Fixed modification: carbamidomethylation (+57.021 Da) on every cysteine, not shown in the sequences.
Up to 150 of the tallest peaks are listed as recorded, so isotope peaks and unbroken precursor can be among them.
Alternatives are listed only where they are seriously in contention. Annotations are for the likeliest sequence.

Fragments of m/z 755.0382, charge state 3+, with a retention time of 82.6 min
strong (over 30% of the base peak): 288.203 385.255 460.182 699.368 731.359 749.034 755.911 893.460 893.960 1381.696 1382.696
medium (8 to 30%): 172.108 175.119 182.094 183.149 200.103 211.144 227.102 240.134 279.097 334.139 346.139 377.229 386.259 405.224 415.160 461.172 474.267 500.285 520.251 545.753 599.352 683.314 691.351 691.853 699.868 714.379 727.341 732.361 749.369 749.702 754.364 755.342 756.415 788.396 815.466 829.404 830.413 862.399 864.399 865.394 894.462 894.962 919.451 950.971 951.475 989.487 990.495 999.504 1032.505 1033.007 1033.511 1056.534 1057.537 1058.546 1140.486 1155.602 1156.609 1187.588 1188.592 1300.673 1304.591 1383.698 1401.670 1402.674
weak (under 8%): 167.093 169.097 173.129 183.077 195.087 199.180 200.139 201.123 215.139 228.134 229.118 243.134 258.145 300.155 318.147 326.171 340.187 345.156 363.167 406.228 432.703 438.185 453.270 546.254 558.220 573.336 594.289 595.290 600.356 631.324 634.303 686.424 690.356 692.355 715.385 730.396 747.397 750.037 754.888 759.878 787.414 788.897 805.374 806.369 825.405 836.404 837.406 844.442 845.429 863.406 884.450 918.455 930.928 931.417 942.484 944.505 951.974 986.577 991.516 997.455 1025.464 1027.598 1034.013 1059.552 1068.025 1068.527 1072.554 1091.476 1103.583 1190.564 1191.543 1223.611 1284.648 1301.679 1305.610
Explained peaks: y1 +R 175.12; y2 +L 288.20; y3 +P 385.26; y4 +D 500.29; y5 +V 599.35; y6 +D 714.38; y7 +D 829.40; y8 +L 942.48; y9 +G 999.50; y10 +G 1056.53; y11 +V 1155.60; y12 +E 1284.65; y13 +P 1381.70; y13^2 691.35; y14^2 +H 759.88; y15^2 +G 788.40; y17^2 +PL 893.46; y18^2 +D 950.97; y19^2 +Y 1032.51; y20^2 +A 1068.03; b2 +QA 200.10; b3 +Y 363.17; y17-H2O^2 884.45; b2-H2O 182.09; b2-NH3 183.08; b3-H2O 345.16; b3-NH3 346.14; b4-H2O 460.18; b5-NH3 558.22; b7-H2O 727.34; b8-H2O 864.40; b8-H2O^2 432.70; b10-NH3 1091.48; b10-H2O^2 545.75; b11-H2O^2 595.29; b13-NH3 1304.59; b18-H2O^2 930.93; b18-NH3^2 931.42; a2 172.11; prec-H2O^3 749.03; internal GH-CO 167.09; internal GH 195.09; internal EV-CO 201.12; internal PE 227.10; internal GGL 228.13; internal EV 229.12; internal YD 279.10; internal DPL 326.17; internal PLGH 405.22; internal PLGHPE 631.32; y3 iso1 386.26; internal PLGH iso1 406.23; b10-H2O^2 iso1 546.25; y5 iso1 600.36; y13^2 iso1 691.85; y13^2 iso2 692.36; y6 iso1 715.39; prec-H2O^3 iso1 749.37; prec-H2O^3 iso2 749.70; prec-H2O^3 iso3 750.04; y15^2 iso1 788.90; y7 iso1 830.41; y17^2 iso1 893.96; y17^2 iso2 894.46; y17^2 iso3 894.96; y18^2 iso1 951.48; y18^2 iso2 951.97; y19^2 iso1 1033.01; y19^2 iso2 1033.51; y19^2 iso3 1034.01; y10 iso1 1057.54; y20^2 iso1 1068.53; y11 iso1 1156.61; y13 iso1 1382.70; y13 iso2 1383.70
Putative peptide: QAYDPLGHPEVGGLDDVDPLR (0.99)
Modifications: none; Formula: C99H151N27O34; Calculated monoisotopic mass: 2262.0917 Da; Explained intensity: 61%; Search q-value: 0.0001; Protein match: Uncharacterized protein (GL50803_004323, A8BUW4); Organism: Giardia intestinalis; Precursor neutral mass: 2262.093 Da
Likely interfering peptide: LPLENEELVADLR, charge 2, m/z 755.91; its peaks: b2 211.14; b4 453.27; y4 474.27; y5 573.34; y6 686.42; y7 815.47; y8 944.51; y9 1058.55; y10 1187.59; b11 1223.61; y11 1300.67

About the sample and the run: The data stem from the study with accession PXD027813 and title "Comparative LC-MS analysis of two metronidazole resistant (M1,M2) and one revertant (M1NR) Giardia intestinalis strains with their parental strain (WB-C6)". The sample was taken from Giardia lamblia ATCC 50803. The enzyme used for digestion was trypsin. The spectra come from Q Exactive Plus, and fragmentation was by HCD.